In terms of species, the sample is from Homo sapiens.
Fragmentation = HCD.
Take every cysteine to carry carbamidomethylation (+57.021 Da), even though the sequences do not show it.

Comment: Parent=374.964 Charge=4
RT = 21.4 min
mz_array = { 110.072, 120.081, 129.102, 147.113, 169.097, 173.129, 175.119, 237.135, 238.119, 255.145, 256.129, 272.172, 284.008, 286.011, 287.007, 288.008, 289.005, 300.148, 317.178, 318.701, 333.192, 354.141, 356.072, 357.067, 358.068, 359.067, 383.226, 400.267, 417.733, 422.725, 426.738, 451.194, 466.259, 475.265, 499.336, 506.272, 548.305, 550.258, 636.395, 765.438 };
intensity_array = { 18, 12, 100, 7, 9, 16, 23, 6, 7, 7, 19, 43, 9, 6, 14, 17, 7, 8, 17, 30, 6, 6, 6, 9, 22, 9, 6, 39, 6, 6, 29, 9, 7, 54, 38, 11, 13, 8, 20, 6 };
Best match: KGSFKPSEHVKPR
Chance of being right: 99%
PTMs: none
Elemental formula: C67H109N21O18
Calculated monoisotopic mass: 1495.8259 Da
Matched intensity: 59%
Peak annotations:
110.072: imm H
120.081: imm F
169.097: b2-NH3
175.119: y1
237.135: int HV
255.145: b3-H2O
256.129: b3-NH3
272.172: y2
317.178: y8³⁺
318.701: y5²⁺
354.141: int SEH
383.226: y6²⁺
400.267: y3
417.733: y7-H2O²⁺
426.738: y7²⁺
451.194: int PSEH
466.259: y8-H2O²⁺
475.265: y8²⁺
499.336: y4
636.395: y5
765.438: y6